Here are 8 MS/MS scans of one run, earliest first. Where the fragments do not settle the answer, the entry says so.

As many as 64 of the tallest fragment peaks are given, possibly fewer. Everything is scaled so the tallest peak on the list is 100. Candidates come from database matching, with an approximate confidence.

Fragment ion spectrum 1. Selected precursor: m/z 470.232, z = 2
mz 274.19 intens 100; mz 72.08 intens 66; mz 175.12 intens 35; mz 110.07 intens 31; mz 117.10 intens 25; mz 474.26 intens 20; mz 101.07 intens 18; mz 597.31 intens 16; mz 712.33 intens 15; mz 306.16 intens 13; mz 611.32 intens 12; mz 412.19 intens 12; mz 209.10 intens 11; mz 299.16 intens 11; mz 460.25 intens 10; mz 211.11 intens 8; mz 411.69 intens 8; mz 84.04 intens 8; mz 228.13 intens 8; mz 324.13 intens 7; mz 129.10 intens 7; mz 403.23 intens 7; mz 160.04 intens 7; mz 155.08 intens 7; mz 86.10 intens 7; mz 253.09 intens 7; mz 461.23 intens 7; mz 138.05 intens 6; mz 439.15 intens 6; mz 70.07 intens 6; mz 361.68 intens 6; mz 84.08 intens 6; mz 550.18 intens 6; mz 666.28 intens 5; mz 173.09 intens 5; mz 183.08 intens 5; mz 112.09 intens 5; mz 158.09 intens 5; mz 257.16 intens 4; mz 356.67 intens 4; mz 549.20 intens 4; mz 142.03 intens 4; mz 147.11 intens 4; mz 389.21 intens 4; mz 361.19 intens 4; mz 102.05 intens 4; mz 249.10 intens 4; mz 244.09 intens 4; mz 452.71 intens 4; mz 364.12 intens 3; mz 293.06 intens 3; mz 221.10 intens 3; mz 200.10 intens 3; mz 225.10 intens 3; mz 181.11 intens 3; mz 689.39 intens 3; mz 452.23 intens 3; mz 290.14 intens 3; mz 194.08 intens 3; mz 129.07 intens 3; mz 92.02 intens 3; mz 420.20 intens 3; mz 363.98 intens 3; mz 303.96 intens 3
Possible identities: {"VQDHADVR": "99%"}
Interpreted peaks:
72.08,imm V
84.04,imm Q-NH3
101.07,imm Q
110.07,imm H
112.09,imm R-NH3
158.09,y1-NH3
175.12,y1
181.11,HA-CO internal
209.10,HA internal
211.11,b2-NH3
225.10,DH-CO internal
228.13,b2
244.09,QD internal
253.09,DH internal
257.16,y2-NH3
274.19,y2
299.16,y5^2+
324.13,DHA internal
356.67,y6^2+
389.21,y3
411.69,y7-H2O^2+
412.19,y7-NH3^2+
439.15,DHAD internal
460.25,y4
461.23,precursor-H2O^2+
597.31,y5
666.28,b6
712.33,y6

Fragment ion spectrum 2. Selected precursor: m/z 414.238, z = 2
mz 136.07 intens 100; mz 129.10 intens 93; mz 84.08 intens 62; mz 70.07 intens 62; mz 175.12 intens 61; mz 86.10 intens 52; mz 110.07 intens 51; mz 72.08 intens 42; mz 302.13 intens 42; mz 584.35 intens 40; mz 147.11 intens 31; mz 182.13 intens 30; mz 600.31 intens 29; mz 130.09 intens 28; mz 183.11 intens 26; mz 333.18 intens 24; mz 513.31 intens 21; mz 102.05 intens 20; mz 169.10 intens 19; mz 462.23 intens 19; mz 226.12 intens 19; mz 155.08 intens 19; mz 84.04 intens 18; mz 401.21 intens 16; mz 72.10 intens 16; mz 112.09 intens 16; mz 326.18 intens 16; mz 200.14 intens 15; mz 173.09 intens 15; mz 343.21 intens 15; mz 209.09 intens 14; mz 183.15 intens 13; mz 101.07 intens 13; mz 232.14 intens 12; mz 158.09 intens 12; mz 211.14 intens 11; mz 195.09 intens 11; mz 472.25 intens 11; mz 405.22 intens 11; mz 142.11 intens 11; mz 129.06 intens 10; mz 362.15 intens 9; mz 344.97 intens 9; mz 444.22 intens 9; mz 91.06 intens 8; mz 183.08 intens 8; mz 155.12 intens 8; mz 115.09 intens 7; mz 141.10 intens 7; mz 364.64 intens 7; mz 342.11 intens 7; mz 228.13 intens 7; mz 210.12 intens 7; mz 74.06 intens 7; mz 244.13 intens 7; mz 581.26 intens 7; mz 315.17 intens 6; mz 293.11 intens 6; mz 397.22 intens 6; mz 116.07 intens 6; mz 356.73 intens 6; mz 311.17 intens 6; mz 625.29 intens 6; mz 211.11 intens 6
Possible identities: {"DKAGIPAR": "95%"}
Interpreted peaks:
70.07,imm P
84.08,imm K-NH3
86.10,imm L/I
112.09,imm R-NH3
158.09,y1-NH3
175.12,y1
226.12,b2-H2O
244.13,b2
315.17,b3
326.18,y3-NH3
343.21,y3
356.73,y7^2+
513.31,y5
584.35,y6

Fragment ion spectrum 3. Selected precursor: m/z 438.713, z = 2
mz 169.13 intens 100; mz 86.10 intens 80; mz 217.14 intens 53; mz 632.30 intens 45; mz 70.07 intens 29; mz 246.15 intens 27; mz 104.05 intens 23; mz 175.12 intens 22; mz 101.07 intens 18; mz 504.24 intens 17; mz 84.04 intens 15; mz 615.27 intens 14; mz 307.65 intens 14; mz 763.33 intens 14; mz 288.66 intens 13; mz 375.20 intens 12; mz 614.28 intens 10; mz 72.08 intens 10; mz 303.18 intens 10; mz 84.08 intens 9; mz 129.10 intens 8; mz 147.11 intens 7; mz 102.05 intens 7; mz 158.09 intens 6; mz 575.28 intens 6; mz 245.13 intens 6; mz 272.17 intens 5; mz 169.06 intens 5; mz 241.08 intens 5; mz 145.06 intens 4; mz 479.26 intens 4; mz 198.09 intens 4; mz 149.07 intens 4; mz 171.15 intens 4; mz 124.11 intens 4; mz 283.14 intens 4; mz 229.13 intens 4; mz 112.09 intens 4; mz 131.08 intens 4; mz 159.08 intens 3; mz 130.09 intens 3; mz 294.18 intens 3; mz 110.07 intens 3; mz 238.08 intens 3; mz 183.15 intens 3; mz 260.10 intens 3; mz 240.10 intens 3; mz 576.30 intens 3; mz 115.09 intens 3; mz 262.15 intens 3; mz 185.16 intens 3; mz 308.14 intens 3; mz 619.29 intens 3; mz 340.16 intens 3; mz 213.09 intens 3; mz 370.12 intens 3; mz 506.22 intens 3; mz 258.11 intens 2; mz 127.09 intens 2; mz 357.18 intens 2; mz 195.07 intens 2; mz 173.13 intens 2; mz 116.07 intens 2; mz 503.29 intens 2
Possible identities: {"LMQEEAR": "99%"}
Interpreted peaks:
84.04,imm E-H2O
86.10,imm L/I
101.07,imm Q
102.05,imm E
104.05,imm M
112.09,imm R-NH3
158.09,y1-NH3
175.12,y1
217.14,a2
229.13,y2-NH3
240.10,QE-H2O internal
245.13,b2
246.15,y2
258.11,QE internal
260.10,MQ internal
307.65,y5-H2O^2+
357.18,y3-H2O
375.20,y3
504.24,y4
614.28,y5-H2O
615.27,y5-NH3
632.30,y5
763.33,y6

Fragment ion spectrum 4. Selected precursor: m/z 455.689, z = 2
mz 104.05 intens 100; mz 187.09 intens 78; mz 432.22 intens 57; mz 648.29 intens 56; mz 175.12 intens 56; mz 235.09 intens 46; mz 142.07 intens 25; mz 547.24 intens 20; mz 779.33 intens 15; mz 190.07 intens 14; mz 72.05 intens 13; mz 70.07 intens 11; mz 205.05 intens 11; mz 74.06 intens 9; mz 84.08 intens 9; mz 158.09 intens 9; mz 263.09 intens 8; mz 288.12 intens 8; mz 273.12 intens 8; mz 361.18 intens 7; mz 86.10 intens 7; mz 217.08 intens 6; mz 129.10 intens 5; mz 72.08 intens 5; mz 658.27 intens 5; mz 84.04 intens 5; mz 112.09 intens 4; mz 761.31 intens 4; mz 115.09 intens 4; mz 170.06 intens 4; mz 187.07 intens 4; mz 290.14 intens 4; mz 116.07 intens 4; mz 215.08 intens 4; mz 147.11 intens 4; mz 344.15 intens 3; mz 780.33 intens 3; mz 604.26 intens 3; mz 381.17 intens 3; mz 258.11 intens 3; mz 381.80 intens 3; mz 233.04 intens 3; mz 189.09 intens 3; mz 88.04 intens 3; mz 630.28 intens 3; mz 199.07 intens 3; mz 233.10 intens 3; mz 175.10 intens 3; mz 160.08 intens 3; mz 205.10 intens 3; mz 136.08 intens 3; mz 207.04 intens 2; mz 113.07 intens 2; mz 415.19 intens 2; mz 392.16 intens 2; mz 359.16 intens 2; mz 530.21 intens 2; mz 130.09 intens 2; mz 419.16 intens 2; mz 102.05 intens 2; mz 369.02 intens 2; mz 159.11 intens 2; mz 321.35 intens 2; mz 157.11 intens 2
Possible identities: {"MMTDAADR": "99%"}
Interpreted peaks:
74.06,imm T
88.04,imm D
104.05,imm M
112.09,imm R-NH3
157.11,y1-H2O
158.09,y1-NH3
175.12,y1
187.07,DA internal
189.09,TD-CO internal
199.07,TD-H2O internal
205.10,MT-CO internal
215.08,MT-H2O internal
217.08,TD internal
233.10,MT internal
235.09,a2
258.11,DAA internal
263.09,b2
273.12,y2-NH3
288.12,TDA internal
290.14,y2
344.15,y3-NH3
359.16,TDAA internal
361.18,y3
381.17,y7-H2O^2+
415.19,y4-NH3
419.16,MTDA internal
432.22,y4
530.21,y5-NH3
547.24,y5
630.28,y6-H2O
648.29,y6
761.31,y7-H2O
779.33,y7

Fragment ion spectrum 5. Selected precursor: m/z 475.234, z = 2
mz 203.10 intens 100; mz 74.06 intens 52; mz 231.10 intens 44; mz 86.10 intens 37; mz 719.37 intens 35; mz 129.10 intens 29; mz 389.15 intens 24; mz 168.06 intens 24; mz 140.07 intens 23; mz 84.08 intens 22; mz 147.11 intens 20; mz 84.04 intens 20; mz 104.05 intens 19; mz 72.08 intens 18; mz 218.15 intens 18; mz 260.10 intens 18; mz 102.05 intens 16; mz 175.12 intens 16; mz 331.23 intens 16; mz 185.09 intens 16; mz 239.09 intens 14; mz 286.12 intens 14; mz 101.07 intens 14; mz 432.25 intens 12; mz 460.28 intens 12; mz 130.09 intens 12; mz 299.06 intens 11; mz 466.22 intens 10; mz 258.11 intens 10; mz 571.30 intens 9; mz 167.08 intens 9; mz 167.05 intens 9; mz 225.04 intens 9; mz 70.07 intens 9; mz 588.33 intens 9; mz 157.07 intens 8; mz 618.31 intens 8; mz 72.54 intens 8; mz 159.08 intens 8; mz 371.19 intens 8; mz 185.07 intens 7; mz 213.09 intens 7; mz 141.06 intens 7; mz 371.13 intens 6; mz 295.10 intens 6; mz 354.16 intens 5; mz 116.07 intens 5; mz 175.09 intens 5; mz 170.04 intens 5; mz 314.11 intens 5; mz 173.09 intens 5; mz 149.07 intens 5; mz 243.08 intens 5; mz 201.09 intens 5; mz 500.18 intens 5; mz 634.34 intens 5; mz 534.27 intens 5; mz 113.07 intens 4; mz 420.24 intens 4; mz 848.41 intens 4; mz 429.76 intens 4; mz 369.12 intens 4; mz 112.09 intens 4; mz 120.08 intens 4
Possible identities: {"TEMQELAK": "99%"}
Interpreted peaks:
74.06,a1
84.04,imm E-H2O
84.08,imm K-NH3
86.10,imm L/I
101.07,imm Q
102.05,imm E
104.05,imm M
129.10,y1-H2O
130.09,y1-NH3
147.11,y1
203.10,a2
213.09,b2-H2O
218.15,y2
231.10,b2
258.11,QE internal
260.10,MQ internal
331.23,y3
371.13,EMQ-H2O internal
371.19,QEL internal
389.15,EMQ internal
460.28,y4
571.30,y5-NH3
588.33,y5
719.37,y6
848.41,y7

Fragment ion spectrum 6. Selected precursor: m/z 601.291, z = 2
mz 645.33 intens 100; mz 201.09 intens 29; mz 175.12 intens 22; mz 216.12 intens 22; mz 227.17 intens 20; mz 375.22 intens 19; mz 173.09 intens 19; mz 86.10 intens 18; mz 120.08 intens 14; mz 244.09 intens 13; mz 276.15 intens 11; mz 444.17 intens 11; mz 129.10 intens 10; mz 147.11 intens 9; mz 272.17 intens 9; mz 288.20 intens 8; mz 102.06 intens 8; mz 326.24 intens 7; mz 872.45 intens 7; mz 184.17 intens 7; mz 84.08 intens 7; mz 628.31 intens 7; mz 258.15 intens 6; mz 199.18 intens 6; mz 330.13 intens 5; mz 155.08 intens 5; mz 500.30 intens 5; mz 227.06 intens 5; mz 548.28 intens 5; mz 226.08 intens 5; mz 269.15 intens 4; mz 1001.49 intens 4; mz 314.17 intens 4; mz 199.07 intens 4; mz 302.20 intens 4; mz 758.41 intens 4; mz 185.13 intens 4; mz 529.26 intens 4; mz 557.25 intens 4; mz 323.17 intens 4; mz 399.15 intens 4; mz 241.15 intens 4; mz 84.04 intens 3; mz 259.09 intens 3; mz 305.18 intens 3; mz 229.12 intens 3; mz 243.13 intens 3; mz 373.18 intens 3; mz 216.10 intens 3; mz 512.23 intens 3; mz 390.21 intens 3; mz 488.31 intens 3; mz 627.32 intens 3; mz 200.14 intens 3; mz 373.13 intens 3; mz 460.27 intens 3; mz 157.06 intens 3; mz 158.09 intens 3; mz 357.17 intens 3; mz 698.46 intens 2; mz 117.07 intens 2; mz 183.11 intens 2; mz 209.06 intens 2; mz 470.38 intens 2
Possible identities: {"AEENIPSASQR": "99%"}
Interpreted peaks:
84.04,imm E-H2O
86.10,imm L/I
102.06,imm E
158.09,y1-NH3
173.09,a2
175.12,y1
201.09,b2
226.08,EN-H2O internal
244.09,EN internal
259.09,EE internal
323.17,y6^2+
330.13,b3
357.17,ENI internal
373.13,EEN internal
373.18,y3-NH3
390.21,y3
444.17,b4
529.26,a5
548.28,y5
557.25,b5
627.32,y6-H2O
628.31,y6-NH3
645.33,y6
758.41,y7
872.45,y8
1001.49,y9

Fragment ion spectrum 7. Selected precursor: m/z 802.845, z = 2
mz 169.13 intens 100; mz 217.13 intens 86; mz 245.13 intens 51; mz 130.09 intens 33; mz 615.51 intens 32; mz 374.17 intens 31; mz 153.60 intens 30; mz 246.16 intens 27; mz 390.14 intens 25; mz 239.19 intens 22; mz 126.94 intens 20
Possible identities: {"LMEVM[+15.9949]DEHDDVQK": "60%"}
Interpreted peaks:
130.09,y1-NH3
217.13,a2
245.13,b2
374.17,b3

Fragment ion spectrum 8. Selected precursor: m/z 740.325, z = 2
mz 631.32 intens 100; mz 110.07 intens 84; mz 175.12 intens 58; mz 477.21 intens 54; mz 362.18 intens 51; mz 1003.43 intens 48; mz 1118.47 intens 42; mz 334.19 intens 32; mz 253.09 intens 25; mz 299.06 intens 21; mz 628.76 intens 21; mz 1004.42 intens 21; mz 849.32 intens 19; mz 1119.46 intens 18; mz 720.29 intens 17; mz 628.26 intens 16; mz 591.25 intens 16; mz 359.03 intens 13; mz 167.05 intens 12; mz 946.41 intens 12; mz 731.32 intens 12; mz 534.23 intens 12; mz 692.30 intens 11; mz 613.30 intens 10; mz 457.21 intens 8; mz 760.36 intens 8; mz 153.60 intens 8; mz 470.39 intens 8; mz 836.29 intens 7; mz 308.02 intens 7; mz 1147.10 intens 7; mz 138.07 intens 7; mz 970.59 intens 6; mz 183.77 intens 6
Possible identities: {"[-17.0265]-QLHDGGEEPPFDR": "99%"}
Interpreted peaks:
110.07,imm H
175.12,y1
253.09,HD internal
334.19,a3
362.18,b3
457.21,PPFD internal
477.21,b4
534.23,b5
591.25,b6
613.30,y5-H2O
628.26,y11^2+
628.76,y11^2+ iso1
631.32,y5
692.30,a7
720.29,b7
731.32,precursor-H2O^2+
760.36,y6
849.32,b8
946.41,y8
1003.43,y9
1118.47,y10

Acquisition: This one is from Nitrospira moscoviensis. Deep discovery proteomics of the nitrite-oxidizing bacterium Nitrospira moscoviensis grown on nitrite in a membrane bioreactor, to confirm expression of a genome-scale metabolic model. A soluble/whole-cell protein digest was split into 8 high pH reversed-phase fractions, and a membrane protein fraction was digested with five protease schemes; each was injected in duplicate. Sample details: run type: fraction series; strain: M-1; genome: NZ_CP011801.1; material: cells; medium: NOB mineral salts medium with nitrite; setting: membrane bioreactor, steady state; extract: soluble protein fraction, high pH reversed-phase fractionated; fraction: high pH fraction 1. The sample was digested using trypsin. MS instrument: Q Exactive.